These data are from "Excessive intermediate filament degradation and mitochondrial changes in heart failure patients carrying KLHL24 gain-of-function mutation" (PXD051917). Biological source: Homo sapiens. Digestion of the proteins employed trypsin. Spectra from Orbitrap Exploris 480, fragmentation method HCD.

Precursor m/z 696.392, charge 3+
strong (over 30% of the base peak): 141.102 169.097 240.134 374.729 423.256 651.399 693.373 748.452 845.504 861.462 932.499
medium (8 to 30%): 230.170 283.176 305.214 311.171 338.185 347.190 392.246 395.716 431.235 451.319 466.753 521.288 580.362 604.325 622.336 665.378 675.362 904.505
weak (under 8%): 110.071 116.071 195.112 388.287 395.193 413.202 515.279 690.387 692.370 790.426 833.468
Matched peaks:
  451.32 y1 +K(tmtpro)
  580.36 y2 +E
  651.40 y3 +A
  748.45 y4 +P
  374.73 y4 2+
  845.50 y5 +P
  423.26 y5 2+
  392.25 b1 +(tmtpro)-S
  521.29 b2 +E
  622.34 b3 +T
  693.37 b4 +A
  790.43 b5 +P
  861.46 b6 +A
  932.50 b7 +A
  604.33 b3-H2O
  675.36 b4-H2O
  665.38 a4
  833.47 a6
  904.51 a7
  690.39 precursor-H2O 3+
  141.10 internal-AP-CO
  169.10 internal-AP
  195.11 internal-PP
  240.13 internal-APA
  311.17 internal-APAA
  395.19 internal-PPAE
  305.21 tag ion
Assignment: (tmtpro)-SETAPAAPAAAPPAEK(tmtpro)
P(correct): 99%
Mods: a TMTpro tag on the N-terminus and a TMTpro tag on K16
Chemical formula: C80[13C]14H153N19[15N]4O29
Calculated mass: 2086.1556 Da
From protein: Histone H1.2 (H1-2, P16403)
Location: 2-17